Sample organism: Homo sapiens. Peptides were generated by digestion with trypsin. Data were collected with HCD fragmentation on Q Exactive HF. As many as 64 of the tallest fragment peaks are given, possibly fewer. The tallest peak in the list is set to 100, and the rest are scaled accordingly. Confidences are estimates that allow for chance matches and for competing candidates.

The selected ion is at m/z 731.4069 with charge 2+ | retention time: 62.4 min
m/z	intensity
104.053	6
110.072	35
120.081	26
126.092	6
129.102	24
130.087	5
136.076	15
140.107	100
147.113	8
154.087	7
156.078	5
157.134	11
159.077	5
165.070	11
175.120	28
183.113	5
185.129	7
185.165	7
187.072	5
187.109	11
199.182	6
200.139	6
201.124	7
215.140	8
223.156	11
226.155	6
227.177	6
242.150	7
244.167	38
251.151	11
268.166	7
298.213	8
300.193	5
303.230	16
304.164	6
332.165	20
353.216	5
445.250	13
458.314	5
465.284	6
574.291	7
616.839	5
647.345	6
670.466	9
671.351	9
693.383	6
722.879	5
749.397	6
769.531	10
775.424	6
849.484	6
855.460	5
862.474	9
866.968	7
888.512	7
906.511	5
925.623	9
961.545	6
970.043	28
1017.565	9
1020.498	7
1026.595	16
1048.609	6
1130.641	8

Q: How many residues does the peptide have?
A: 12 amino acid residues.

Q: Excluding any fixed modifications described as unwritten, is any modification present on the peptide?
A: Yes. Modification entry: oxidation on M1 and propionylation on K2.

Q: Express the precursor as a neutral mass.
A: The expression (m/z − 1.00728) × 2 evaluates to 1460.799 Da.

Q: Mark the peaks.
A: Imm-M (104.053); Imm-F (120.081); y1-18 (129.102); y1-17 (130.087); y1 (147.113); y2-18 (226.155); y2 (244.167); b2-64 (268.166); b2 (332.165); b3 (445.250); b4 (574.291); y8 (888.512); y9 (1017.565); b8 (1020.498); y10 (1130.641)

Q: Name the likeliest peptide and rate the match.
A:
- M[+15.9949]K[+56.0262]IELFADVVPK (confidence 90%)

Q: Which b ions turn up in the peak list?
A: b2, b3, b4 and b8.

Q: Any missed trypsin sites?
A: Missed cleavages: none.